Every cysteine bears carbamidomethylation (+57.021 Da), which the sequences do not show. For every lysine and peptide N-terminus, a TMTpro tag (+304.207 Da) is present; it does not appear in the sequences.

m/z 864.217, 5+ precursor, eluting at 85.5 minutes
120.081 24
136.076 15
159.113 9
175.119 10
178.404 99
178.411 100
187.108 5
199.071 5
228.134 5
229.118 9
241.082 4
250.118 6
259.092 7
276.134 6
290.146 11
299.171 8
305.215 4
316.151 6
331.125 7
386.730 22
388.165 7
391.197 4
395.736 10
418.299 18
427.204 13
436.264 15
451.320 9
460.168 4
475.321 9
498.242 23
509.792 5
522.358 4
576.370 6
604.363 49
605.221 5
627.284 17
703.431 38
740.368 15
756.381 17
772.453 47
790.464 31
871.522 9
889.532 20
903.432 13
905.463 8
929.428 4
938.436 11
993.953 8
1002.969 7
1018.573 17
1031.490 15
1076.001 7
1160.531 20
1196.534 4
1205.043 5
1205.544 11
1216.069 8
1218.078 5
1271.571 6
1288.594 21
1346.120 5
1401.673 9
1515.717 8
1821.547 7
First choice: LGEVSVESENYVQAVEEFQSCLNLQEQYLEAHDR [0.99]
Modifications: only the fixed ones; Molecular formula: C180[13C]7H287N47[15N]2O66S; Matched intensity: 64%; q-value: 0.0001; Protein's organism: Homo sapiens
Assigned peaks: 120.081 immonium F; 136.076 immonium Y; 159.113 VS-CO internal; 175.119 y1; 187.108 VS internal; 228.134 VQ internal; 229.118 EV internal; 241.082 EE-H2O internal; 259.092 EE internal; 276.134 FQ internal; 290.146 y2; 299.171 VQA internal; 305.215 intact tag; 316.151 EVS internal; 331.125 SEN internal; 388.165 CLN internal; 391.197 YVQ internal; 418.299 b1; 427.204 y3; 460.168 ESEN internal; 475.321 b2; 498.242 y4; 576.370 a3; 604.363 b3; 627.284 y5; 703.431 b4; 740.368 y6; 772.453 b5-H2O; 790.464 b5; 871.522 b6-H2O; 889.532 b6; 903.432 y7; 929.428 y15-H2O 2+; 938.436 y15 2+; 993.953 y16-NH3 2+; 1018.573 b7; 1031.490 y8; 1076.001 y17 2+; 1160.531 y9; 1196.534 y19-NH3 2+; 1205.043 y19 2+; 1205.544 y30 3+; 1271.571 y10-NH3; 1288.594 y10; 1401.673 y11; 1515.717 y12

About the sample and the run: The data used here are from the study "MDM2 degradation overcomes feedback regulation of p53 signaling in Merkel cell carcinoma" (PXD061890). Sample organism: Homo sapiens. Peptides were generated by digestion with trypsin. The measurements used Orbitrap Fusion Lumos as the mass spectrometer and HCD for fragmentation.